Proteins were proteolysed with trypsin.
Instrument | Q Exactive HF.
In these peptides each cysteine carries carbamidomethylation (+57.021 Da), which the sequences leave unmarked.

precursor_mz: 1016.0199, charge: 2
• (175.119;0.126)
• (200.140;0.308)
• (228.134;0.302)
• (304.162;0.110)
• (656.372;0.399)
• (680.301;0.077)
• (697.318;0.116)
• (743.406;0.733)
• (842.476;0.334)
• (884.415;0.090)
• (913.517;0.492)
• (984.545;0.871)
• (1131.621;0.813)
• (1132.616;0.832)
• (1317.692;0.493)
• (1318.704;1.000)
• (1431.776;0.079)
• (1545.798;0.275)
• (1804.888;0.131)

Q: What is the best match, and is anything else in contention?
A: NLGSDGGLWFAAVSPAAIER
How sure: 0.99

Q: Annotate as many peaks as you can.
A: 175.119: y1; 200.140: a2; 228.134: b2; 304.162: y2; 656.372: y6; 697.318: b8-NH3; 743.406: y7; 842.476: y8; 913.517: y9; 984.545: y10; 1131.621: y11; 1132.616: y11 13C; 1317.692: y12